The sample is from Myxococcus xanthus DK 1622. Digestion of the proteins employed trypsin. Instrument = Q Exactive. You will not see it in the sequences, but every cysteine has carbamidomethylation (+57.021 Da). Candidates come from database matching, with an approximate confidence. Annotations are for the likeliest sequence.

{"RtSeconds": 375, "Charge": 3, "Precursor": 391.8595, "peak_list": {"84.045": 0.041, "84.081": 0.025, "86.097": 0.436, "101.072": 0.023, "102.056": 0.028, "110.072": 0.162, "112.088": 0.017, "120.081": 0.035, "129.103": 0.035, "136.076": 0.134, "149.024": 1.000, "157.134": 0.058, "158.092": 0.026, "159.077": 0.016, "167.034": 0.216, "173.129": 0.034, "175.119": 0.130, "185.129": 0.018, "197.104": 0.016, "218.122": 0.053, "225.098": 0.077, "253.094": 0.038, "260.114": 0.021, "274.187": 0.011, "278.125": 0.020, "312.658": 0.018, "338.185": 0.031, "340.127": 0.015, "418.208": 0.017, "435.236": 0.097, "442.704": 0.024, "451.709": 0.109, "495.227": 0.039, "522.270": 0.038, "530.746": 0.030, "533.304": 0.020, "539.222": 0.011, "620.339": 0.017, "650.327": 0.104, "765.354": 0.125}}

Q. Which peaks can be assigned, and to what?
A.
y1: 175.119
y2: 338.185
y3: 435.236
y3++: 218.122
y4: 522.270
y6: 650.327
y7: 765.354
y8++: 451.709
y9++: 495.227
y10++: 530.746
b2: 185.129
y1-NH3: 158.092
y3-NH3: 418.208
y8-H2O++: 442.704
a2: 157.134
int AS: 159.077
int SH-CO: 197.104
int SH: 225.098
int HD: 253.094
int SHD: 340.127
immonium L/I: 86.097
immonium H: 110.072
immonium R-NH3: 112.088
immonium Y: 136.076

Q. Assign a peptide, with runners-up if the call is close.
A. LASHDGASPYR, probability 99%